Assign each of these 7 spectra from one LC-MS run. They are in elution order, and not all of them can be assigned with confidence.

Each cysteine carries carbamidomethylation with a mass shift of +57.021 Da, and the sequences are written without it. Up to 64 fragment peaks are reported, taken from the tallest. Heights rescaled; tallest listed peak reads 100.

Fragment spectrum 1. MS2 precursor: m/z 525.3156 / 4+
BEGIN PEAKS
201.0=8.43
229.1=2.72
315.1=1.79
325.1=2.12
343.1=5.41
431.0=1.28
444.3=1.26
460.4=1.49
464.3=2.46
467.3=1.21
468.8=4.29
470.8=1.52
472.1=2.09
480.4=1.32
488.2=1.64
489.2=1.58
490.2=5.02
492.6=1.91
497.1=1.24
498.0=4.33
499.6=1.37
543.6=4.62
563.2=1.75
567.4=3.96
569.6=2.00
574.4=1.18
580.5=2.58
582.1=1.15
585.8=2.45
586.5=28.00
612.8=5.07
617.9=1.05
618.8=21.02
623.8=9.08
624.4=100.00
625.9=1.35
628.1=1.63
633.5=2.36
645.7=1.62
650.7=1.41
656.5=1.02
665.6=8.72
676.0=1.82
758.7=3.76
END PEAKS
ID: DLNGALPEKKKKPKKSVAF, 80%
Annotated peaks:
BEGIN PEAKS
201.0=8.43 [a(2)]
229.1=2.72 [b(2)]
315.1=1.79 [n/a]
325.1=2.12 [b(3)-H2O]
343.1=5.41 [b(3)]
431.0=1.28 [n/a]
444.3=1.26 [n/a]
460.4=1.49 [n/a]
464.3=2.46 [n/a]
467.3=1.21 [n/a]
468.8=4.29 [n/a]
470.8=1.52 [n/a]
472.1=2.09 [n/a]
480.4=1.32 [n/a]
488.2=1.64 [n/a]
489.2=1.58 [n/a]
490.2=5.02 [n/a]
492.6=1.91 [n/a]
497.1=1.24 [n/a]
498.0=4.33 [n/a]
499.6=1.37 [n/a]
543.6=4.62 [y(14)^3]
563.2=1.75 [n/a]
567.4=3.96 [n/a]
569.6=2.00 [n/a]
574.4=1.18 [n/a]
580.5=2.58 [n/a]
582.1=1.15 [n/a]
585.8=2.45 [n/a]
586.5=28.00 [y(16)^3]
612.8=5.07 [n/a]
617.9=1.05 [n/a]
618.8=21.02 [n/a]
623.8=9.08 [n/a]
624.4=100.00 [y(17)^3]
625.9=1.35 [n/a]
628.1=1.63 [n/a]
633.5=2.36 [n/a]
645.7=1.62 [n/a]
650.7=1.41 [n/a]
656.5=1.02 [n/a]
665.6=8.72 [n/a]
676.0=1.82 [n/a]
758.7=3.76 [n/a]
END PEAKS

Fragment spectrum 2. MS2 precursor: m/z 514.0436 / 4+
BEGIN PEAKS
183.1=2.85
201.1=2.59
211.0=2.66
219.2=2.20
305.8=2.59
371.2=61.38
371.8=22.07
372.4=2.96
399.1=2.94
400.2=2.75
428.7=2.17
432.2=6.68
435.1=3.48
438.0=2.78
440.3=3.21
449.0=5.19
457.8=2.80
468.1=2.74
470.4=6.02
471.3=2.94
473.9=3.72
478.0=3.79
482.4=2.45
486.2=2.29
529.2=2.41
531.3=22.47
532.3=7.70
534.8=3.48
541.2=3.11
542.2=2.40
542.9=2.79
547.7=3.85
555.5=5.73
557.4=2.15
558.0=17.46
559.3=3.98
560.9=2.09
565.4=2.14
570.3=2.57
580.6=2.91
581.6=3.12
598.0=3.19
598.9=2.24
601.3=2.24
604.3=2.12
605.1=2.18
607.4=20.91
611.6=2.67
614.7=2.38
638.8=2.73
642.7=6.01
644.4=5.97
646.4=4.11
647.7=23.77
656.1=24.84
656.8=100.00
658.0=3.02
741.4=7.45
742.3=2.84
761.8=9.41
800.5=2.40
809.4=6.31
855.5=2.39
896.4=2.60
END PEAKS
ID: KKDVSKNIERKKETVHN, 80%
Annotated peaks:
BEGIN PEAKS
183.1=2.85 [n/a]
201.1=2.59 [n/a]
211.0=2.66 [n/a]
219.2=2.20 [n/a]
305.8=2.59 [n/a]
371.2=61.38 [n/a]
371.8=22.07 [b(3)]
372.4=2.96 [n/a]
399.1=2.94 [n/a]
400.2=2.75 [n/a]
428.7=2.17 [n/a]
432.2=6.68 [n/a]
435.1=3.48 [n/a]
438.0=2.78 [n/a]
440.3=3.21 [n/a]
449.0=5.19 [n/a]
457.8=2.80 [n/a]
468.1=2.74 [n/a]
470.4=6.02 [n/a]
471.3=2.94 [n/a]
473.9=3.72 [n/a]
478.0=3.79 [n/a]
482.4=2.45 [n/a]
486.2=2.29 [n/a]
529.2=2.41 [n/a]
531.3=22.47 [n/a]
532.3=7.70 [n/a]
534.8=3.48 [n/a]
541.2=3.11 [n/a]
542.2=2.40 [n/a]
542.9=2.79 [n/a]
547.7=3.85 [n/a]
555.5=5.73 [n/a]
557.4=2.15 [n/a]
558.0=17.46 [b(5)]
559.3=3.98 [n/a]
560.9=2.09 [n/a]
565.4=2.14 [n/a]
570.3=2.57 [n/a]
580.6=2.91 [n/a]
581.6=3.12 [n/a]
598.0=3.19 [n/a]
598.9=2.24 [n/a]
601.3=2.24 [n/a]
604.3=2.12 [n/a]
605.1=2.18 [n/a]
607.4=20.91 [n/a]
611.6=2.67 [n/a]
614.7=2.38 [n/a]
638.8=2.73 [n/a]
642.7=6.01 [n/a]
644.4=5.97 [n/a]
646.4=4.11 [n/a]
647.7=23.77 [n/a]
656.1=24.84 [n/a]
656.8=100.00 [n/a]
658.0=3.02 [n/a]
741.4=7.45 [n/a]
742.3=2.84 [n/a]
761.8=9.41 [n/a]
800.5=2.40 [n/a]
809.4=6.31 [n/a]
855.5=2.39 [n/a]
896.4=2.60 [n/a]
END PEAKS

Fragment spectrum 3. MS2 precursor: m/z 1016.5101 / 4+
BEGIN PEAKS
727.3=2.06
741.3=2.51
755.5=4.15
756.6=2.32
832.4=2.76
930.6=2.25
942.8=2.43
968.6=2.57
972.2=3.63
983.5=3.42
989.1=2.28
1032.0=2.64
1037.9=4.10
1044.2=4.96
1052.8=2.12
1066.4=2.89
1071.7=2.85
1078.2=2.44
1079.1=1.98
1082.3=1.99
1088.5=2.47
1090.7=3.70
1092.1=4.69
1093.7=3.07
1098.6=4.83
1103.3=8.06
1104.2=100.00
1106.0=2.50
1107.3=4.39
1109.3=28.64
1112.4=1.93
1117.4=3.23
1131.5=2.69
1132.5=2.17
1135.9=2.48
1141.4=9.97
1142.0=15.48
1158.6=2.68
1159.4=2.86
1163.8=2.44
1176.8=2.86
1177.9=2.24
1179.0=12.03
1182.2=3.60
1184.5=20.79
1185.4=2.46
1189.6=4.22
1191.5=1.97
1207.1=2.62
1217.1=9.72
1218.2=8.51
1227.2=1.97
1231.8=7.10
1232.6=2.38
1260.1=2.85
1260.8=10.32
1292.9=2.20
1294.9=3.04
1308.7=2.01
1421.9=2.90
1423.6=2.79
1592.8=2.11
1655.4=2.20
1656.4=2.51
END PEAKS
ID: no confident match

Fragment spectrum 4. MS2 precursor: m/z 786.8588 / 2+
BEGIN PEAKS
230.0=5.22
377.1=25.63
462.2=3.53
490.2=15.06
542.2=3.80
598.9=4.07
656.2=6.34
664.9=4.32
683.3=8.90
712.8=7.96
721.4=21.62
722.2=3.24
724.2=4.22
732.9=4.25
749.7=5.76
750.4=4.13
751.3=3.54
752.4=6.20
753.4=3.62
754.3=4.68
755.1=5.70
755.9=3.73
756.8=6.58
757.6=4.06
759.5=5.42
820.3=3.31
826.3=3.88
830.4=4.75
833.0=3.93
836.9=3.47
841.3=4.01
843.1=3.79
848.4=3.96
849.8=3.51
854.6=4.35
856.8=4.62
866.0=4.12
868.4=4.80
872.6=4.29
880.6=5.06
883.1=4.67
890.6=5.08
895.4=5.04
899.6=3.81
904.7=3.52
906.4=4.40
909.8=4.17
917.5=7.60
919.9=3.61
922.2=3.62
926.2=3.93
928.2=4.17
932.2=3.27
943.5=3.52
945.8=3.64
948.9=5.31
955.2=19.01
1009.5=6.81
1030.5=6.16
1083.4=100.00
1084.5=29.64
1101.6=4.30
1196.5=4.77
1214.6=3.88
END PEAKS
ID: DNFIPSFFSFGTHG, 90%
Chemical formula: C75H97N17O21
Calculated mass: 1571.7045 Da
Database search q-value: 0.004
Species: Schizosaccharomyces pombe
Annotated peaks:
BEGIN PEAKS
230.0=5.22 [b(2)]
377.1=25.63 [b(3)]
462.2=3.53 [a(4)]
490.2=15.06 [b(4)]
542.2=3.80 [y(10)^2]
598.9=4.07 [n/a]
656.2=6.34 [n/a]
664.9=4.32 [n/a]
683.3=8.90 [n/a]
712.8=7.96 [n/a]
721.4=21.62 [n/a]
722.2=3.24 [n/a]
724.2=4.22 [n/a]
732.9=4.25 [n/a]
749.7=5.76 [n/a]
750.4=4.13 [n/a]
751.3=3.54 [n/a]
752.4=6.20 [y(7)]
753.4=3.62 [y(7)+i]
754.3=4.68 [n/a]
755.1=5.70 [n/a]
755.9=3.73 [n/a]
756.8=6.58 [n/a]
757.6=4.06 [n/a]
759.5=5.42 [n/a]
820.3=3.31 [n/a]
826.3=3.88 [n/a]
830.4=4.75 [n/a]
833.0=3.93 [n/a]
836.9=3.47 [n/a]
841.3=4.01 [n/a]
843.1=3.79 [n/a]
848.4=3.96 [n/a]
849.8=3.51 [n/a]
854.6=4.35 [n/a]
856.8=4.62 [n/a]
866.0=4.12 [n/a]
868.4=4.80 [n/a]
872.6=4.29 [n/a]
880.6=5.06 [n/a]
883.1=4.67 [n/a]
890.6=5.08 [n/a]
895.4=5.04 [n/a]
899.6=3.81 [n/a]
904.7=3.52 [n/a]
906.4=4.40 [n/a]
909.8=4.17 [n/a]
917.5=7.60 [n/a]
919.9=3.61 [n/a]
922.2=3.62 [n/a]
926.2=3.93 [n/a]
928.2=4.17 [n/a]
932.2=3.27 [n/a]
943.5=3.52 [n/a]
945.8=3.64 [n/a]
948.9=5.31 [n/a]
955.2=19.01 [n/a]
1009.5=6.81 [n/a]
1030.5=6.16 [n/a]
1083.4=100.00 [y(10)]
1084.5=29.64 [y(10)+i]
1101.6=4.30 [n/a]
1196.5=4.77 [y(11)]
1214.6=3.88 [n/a]
END PEAKS

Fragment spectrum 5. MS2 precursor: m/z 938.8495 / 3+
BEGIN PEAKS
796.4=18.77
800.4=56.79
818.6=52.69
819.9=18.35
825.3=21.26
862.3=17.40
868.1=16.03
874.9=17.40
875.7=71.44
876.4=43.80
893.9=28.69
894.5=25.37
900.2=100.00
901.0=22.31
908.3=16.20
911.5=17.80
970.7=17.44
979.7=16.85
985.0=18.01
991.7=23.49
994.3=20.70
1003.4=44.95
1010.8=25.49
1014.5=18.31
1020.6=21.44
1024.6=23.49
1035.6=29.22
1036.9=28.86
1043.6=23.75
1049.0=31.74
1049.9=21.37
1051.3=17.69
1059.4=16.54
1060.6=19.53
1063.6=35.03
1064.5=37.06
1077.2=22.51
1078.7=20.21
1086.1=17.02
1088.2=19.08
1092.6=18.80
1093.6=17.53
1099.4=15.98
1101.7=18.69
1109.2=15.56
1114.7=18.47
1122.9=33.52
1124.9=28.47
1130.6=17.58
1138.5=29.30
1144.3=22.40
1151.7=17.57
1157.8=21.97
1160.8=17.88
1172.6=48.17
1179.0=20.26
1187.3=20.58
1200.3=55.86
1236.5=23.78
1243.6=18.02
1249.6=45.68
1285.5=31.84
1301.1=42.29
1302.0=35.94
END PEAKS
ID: unidentified

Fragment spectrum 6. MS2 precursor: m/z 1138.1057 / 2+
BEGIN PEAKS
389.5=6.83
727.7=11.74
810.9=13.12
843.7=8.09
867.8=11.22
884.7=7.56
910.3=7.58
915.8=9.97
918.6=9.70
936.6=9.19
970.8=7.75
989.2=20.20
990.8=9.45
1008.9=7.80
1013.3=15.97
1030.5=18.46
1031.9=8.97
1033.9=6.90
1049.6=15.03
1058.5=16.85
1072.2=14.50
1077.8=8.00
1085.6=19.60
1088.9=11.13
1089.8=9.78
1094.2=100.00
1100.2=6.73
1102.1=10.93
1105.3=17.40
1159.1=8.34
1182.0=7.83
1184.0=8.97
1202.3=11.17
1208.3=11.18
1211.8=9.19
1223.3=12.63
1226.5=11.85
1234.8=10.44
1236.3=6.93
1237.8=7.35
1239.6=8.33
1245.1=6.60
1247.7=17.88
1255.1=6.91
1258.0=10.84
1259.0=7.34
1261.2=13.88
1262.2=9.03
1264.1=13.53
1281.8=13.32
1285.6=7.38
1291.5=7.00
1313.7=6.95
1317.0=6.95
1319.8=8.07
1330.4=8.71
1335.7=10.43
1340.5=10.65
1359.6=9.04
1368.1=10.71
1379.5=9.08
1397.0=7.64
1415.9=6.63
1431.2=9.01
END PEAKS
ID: unknown

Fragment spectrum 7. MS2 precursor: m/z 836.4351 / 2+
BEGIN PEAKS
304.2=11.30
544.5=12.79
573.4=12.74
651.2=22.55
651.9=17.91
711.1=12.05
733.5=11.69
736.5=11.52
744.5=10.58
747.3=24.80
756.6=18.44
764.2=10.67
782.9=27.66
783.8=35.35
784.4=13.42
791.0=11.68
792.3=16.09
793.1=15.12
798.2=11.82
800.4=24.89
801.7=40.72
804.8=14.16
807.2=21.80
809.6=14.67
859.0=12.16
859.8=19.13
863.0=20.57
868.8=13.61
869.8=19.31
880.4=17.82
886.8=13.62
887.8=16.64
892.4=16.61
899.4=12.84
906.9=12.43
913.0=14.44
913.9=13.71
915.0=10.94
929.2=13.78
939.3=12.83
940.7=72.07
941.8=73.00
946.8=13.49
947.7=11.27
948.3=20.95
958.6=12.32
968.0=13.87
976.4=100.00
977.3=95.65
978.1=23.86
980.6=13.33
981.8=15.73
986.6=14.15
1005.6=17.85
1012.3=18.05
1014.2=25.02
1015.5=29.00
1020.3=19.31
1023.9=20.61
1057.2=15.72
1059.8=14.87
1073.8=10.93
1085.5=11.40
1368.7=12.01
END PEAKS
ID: DLLFFNLTGSIFPTS, 30%
Annotated peaks:
BEGIN PEAKS
304.2=11.30 [y(3)]
544.5=12.79 [n/a]
573.4=12.74 [n/a]
651.2=22.55 [y(6)]
651.9=17.91 [n/a]
711.1=12.05 [n/a]
733.5=11.69 [b(6)-NH3]
736.5=11.52 [n/a]
744.5=10.58 [n/a]
747.3=24.80 [n/a]
756.6=18.44 [n/a]
764.2=10.67 [n/a]
782.9=27.66 [n/a]
783.8=35.35 [n/a]
784.4=13.42 [n/a]
791.0=11.68 [n/a]
792.3=16.09 [n/a]
793.1=15.12 [n/a]
798.2=11.82 [n/a]
800.4=24.89 [n/a]
801.7=40.72 [n/a]
804.8=14.16 [n/a]
807.2=21.80 [n/a]
809.6=14.67 [y(8)]
859.0=12.16 [n/a]
859.8=19.13 [n/a]
863.0=20.57 [n/a]
868.8=13.61 [n/a]
869.8=19.31 [n/a]
880.4=17.82 [n/a]
886.8=13.62 [n/a]
887.8=16.64 [n/a]
892.4=16.61 [n/a]
899.4=12.84 [n/a]
906.9=12.43 [n/a]
913.0=14.44 [n/a]
913.9=13.71 [n/a]
915.0=10.94 [n/a]
929.2=13.78 [n/a]
939.3=12.83 [n/a]
940.7=72.07 [n/a]
941.8=73.00 [n/a]
946.8=13.49 [n/a]
947.7=11.27 [n/a]
948.3=20.95 [n/a]
958.6=12.32 [n/a]
968.0=13.87 [n/a]
976.4=100.00 [n/a]
977.3=95.65 [n/a]
978.1=23.86 [n/a]
980.6=13.33 [n/a]
981.8=15.73 [n/a]
986.6=14.15 [n/a]
1005.6=17.85 [n/a]
1012.3=18.05 [n/a]
1014.2=25.02 [n/a]
1015.5=29.00 [n/a]
1020.3=19.31 [n/a]
1023.9=20.61 [n/a]
1057.2=15.72 [n/a]
1059.8=14.87 [n/a]
1073.8=10.93 [n/a]
1085.5=11.40 [n/a]
1368.7=12.01 [b(12)]
END PEAKS

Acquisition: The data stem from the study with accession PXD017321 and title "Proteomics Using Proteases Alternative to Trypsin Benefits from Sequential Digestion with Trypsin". This one is from Schizosaccharomyces pombe OY26. The sample: strain: oy26; material: whole cell lysate; extract: in-gel digest with AspN. The proteins underwent Asp-N digestion. The fragmentation method was CID, and the measurements were made on LTQ Orbitrap Elite. Low-resolution MS/MS; allow 0.5 m/z on fragment masses.